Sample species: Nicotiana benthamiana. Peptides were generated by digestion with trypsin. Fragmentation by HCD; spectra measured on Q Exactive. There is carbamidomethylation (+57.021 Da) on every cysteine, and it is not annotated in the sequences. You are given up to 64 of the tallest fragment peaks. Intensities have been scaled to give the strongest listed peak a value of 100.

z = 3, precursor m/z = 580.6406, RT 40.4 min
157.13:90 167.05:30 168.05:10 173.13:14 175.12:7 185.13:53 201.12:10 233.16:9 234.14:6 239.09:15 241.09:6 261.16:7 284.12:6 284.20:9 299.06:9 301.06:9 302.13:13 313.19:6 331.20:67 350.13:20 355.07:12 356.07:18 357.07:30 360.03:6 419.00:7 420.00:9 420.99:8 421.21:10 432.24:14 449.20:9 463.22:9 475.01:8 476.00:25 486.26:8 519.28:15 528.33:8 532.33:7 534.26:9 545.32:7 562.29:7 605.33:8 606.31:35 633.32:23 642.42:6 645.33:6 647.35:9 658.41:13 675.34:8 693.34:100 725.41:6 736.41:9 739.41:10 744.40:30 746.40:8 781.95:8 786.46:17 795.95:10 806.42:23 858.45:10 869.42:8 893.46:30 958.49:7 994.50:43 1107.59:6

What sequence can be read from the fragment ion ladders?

Precursor m/z 580.6406 at 3+ works out to 1738.900 Da neutral mass.

y ladder, starting at 19.018 for water plus a proton, read from the C-terminus:
y2 234.14: +215.12 = a gap that fits K + S (order open)
y3 331.20: +97.06 = P
y4 432.24: +101.04 = T
y5 519.28: +87.04 = S
y6 606.31: +87.03 = S
y7 693.34: +87.03 = S
y8 806.42: +113.08 = L/I
y9 893.46: +87.04 = S
y10 994.50: +101.04 = T
y11 1107.59: +113.09 = L/I
Last y ion to MH+: 632.32 = residues left unassigned

Start at 1.007 (a proton) and follow the b series from the N-terminus:
b2 185.13: +184.12 = a gap that fits A + L/I (order open)
b3 284.20: +99.07 = V
b5 486.26: +202.06 = a gap that fits A + M, or D + S (order open)
b6 633.32: +147.06 = F
b7 746.40: +113.08 = L/I

The steps fix [184.12]V[202.06]FLTSLSSSTP[215.12], where a mass stands for residues that they leave open. Any L could be I.

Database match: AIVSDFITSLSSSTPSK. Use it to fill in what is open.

Gap 184.12 -> AI (184.121)
Gap 202.06 -> SD (202.059)
Gap 215.12 -> SK (215.127)
Its calculated mass is 1738.899 Da, and the precursor gives 1738.900.

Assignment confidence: very strong
Peak annotations: y2 234.14, y3 331.20, y4 432.24, y5 519.28, y6 606.31, y7 693.34, y8 806.42, y9 893.46, y10 994.50, y11 1107.59, b2 185.13, b3 284.20, b5 486.26, b6 633.32, b7 746.40, y3-18 313.19, a2 157.13, a6 605.33, SL-28 internal 173.13, SL internal 201.12, FI-28 internal 233.16, FI internal 261.16, VSD-18 internal 284.12, VSD internal 302.13, SDF internal 350.13, VSDF internal 449.20, SDFI internal 463.22